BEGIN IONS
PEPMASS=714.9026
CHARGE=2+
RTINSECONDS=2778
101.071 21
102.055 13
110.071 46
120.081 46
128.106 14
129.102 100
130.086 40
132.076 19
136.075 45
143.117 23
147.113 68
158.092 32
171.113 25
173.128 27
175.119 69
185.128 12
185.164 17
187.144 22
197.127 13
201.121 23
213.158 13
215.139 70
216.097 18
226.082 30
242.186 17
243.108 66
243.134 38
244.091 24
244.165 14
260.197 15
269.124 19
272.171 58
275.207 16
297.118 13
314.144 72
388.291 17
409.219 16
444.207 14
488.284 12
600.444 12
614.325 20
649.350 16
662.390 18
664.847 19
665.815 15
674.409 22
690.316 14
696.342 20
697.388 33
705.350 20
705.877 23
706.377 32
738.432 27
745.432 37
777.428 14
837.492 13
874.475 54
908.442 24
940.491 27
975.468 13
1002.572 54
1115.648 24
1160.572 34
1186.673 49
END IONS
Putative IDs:
#1 NQALKEAGVFVPR (almost certain, 99%)
Modified residues: none; Calculated monoisotopic mass: 1427.7885 Da; Mass error: +1.5 ppm; Bonds covered: 7 of 12; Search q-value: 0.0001; Source protein: ATP-citrate synthase (Acly, Q91V92); Residues: 766-778; Species: Mus musculus; Precursor neutral mass: 1427.791 Da
What each peak is: {"101.07": "immonium Q", "102.06": "immonium E", "120.08": "immonium F", "158.09": "y1-17", "175.12": "y1", "226.08": "b2-17", "243.11": "b2", "272.17": "y2", "297.12": "b3-17", "314.14": "b3", "409.22": "b4-18", "706.38": "precursor-17(2+)", "745.43": "y7", "874.48": "y8", "1002.57": "y9", "1115.65": "y10", "1186.67": "y11"}
Another precursor seems to contribute: VTNEFVHINNLK (2+, m/z 714.38): y1 147.11, b2 201.12, y2 260.20, b4 444.21, y4 488.28, y7 837.49, b8 940.49

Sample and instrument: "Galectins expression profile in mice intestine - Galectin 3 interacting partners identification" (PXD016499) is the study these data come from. The sample material stems from Mus musculus. Sample details: strain: C57BL/6; material: jejunum enterocytes. Digestion protease: trypsin. For these spectra the fragmentation method was HCD.